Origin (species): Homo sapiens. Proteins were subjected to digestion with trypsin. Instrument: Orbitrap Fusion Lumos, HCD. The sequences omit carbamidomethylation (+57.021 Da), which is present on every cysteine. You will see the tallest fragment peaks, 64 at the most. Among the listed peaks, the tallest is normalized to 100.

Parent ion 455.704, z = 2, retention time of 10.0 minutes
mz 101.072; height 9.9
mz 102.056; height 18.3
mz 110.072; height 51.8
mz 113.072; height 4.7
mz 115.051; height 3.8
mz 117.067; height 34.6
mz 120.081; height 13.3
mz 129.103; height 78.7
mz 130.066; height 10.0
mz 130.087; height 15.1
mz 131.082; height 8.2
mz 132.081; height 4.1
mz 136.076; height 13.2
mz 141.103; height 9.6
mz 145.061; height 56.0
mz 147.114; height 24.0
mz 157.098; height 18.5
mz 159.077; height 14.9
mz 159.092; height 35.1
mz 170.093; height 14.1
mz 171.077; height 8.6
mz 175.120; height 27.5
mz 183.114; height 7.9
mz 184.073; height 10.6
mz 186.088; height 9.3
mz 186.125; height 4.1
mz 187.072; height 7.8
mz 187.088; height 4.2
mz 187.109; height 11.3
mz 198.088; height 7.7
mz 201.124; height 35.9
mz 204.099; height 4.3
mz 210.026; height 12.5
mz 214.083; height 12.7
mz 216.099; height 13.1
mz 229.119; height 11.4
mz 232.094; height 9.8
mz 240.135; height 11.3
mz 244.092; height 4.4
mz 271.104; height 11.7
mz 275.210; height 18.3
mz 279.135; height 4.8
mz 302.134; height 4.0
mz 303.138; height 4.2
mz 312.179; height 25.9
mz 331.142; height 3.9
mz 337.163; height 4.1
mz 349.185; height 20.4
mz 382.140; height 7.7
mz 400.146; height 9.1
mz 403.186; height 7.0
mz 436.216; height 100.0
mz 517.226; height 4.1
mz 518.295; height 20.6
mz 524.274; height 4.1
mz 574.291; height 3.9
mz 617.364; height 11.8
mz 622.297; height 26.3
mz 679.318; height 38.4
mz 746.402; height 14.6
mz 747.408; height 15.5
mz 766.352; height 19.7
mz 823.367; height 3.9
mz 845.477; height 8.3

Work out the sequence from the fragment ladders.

For precursor m/z 455.704 and charge 2+: neutral mass 909.393 Da.

y series from the C-terminal end, starting value H2O + H+ (19.018):
y1 175.120: +156.102 = R
y3 349.185: +174.065 = tentatively S + S
y4 436.216: +87.031 = S
y5 622.297: +186.081 = W
y6 679.318: +57.021 = G
y7 766.352: +87.034 = S
y8 823.367: +57.015 = G
What remains between the final y ion and the whole peptide (MH+)? 87.03 = S

b-ion series, N-terminus onward, starting at 1.007 (a proton):
b2 145.061: +144.054 = possibly G + S
b3 232.094: +87.033 = S

Putting the steps together: SGSGWS{174.065}R. This is not a full sequence.

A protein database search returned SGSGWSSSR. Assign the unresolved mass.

SS weighs 174.064, for the gap of 174.065.
Calculated mass 909.394 Da; observed 909.393 Da.

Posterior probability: 99%
Marked peaks: 117.067 -> a2+, 145.061 -> b2+, 159.092 -> immonium W, 175.120 -> y1+, 204.099 -> a3+, 214.083 -> b3-H2O+, 232.094 -> b3+, 271.104 -> b4-H2O+, 303.138 -> y5-NH3++, 331.142 -> int SGW, 349.185 -> y3+, 403.186 -> y8-H2O++, 436.216 -> y4+, 622.297 -> y5+, 679.318 -> y6+, 766.352 -> y7+, 823.367 -> y8+